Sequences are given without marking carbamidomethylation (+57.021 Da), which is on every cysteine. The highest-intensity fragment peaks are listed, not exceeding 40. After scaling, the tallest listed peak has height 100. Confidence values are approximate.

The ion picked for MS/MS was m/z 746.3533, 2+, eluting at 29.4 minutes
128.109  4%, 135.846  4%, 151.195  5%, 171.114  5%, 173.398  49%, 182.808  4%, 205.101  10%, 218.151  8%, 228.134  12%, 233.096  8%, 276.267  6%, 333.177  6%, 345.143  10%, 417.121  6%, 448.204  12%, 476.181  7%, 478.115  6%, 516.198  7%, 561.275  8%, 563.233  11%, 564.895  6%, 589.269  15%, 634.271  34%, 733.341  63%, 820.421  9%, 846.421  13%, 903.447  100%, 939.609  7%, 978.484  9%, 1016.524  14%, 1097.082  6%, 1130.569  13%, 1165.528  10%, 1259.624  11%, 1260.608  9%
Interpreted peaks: 903.447 = y9; 733.341 = y7; 634.271 = y6; 589.269 = b5; 1016.524 = y10; 1130.569 = y11; 846.421 = y8; 228.134 = int. NL; 448.204 = y4; 563.233 = y5; 1259.624 = y12; 345.143 = int. TEN; 205.101 = a2; 233.096 = b2; 561.275 = a5; 218.151 = y2; 476.181 = b4; 333.177 = y3; 171.114 = int. LG
Rank 1: MTENLGIVADDDAK
ID confidence: 0.99
Mods: none; Molecular formula: C61H102N16O25S; Theoretical neutral mass: 1490.6923 Da; Precursor mass error: -0.2 ppm; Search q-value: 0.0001; Protein: Putative short-chain type dehydrogenase/reductase (FEAC_14920, A0A0D8FTW6); Residues: 207-220; Species: Ferrimicrobium acidiphilum; Precursor neutral mass: 1490.692 Da; Order not shown by the fragments: M1-T2, A13-K14

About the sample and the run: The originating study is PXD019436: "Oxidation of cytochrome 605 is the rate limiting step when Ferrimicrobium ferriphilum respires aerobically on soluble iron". Species of origin: Ferrimicrobium acidiphilum DSM 19497. Recorded for this sample: run type: fraction series; strain: DSM 19497; material: cells; fraction: basic reverse phase fraction 05. Proteolysis: trypsin. Precursors were fragmented using HCD; instrument: Orbitrap Fusion.